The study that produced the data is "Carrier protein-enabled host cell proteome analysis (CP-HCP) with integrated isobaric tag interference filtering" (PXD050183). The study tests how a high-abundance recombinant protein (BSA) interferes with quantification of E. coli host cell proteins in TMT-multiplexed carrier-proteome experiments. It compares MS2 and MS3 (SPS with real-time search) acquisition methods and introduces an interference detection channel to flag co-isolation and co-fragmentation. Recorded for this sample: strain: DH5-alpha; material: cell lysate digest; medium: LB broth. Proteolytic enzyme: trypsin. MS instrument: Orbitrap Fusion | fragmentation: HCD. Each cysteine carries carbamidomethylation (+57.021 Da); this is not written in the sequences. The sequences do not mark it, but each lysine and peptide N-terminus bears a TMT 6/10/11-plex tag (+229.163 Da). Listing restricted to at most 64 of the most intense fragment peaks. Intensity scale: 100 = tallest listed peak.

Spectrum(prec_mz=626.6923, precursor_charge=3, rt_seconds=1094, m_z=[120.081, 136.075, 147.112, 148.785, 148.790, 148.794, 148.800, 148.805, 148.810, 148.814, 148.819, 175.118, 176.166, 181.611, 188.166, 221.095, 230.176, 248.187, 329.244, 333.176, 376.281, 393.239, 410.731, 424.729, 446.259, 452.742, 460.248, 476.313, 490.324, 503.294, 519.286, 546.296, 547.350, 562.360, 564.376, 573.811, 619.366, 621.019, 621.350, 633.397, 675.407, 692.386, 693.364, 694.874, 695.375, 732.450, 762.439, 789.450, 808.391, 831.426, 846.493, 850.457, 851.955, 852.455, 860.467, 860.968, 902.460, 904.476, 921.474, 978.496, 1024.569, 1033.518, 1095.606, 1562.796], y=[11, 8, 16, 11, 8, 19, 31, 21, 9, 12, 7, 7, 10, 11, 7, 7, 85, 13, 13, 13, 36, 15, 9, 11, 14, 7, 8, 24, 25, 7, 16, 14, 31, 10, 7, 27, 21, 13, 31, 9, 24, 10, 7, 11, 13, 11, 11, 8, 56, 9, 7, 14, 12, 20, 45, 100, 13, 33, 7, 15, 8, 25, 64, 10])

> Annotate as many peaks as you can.
  376.281 y1 +K
  490.324 y2 +N
  619.366 y3 +E
  732.450 y4 +L
  846.493 y5 +N
  424.729 b5²⁺
  460.248 b6²⁺ +A
  573.811 b8²⁺ +LN
  694.874 b10²⁺ +LE
  831.426 b5-NH3
  902.460 b6-NH3
  621.350 b9-H2O²⁺
  621.019 p-NH3³⁺
  120.081 imm F
  695.375 b10²⁺+i

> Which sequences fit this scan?
FGREEALNLENK (99%)

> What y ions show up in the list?
y1, y2, y3, y4 and y5.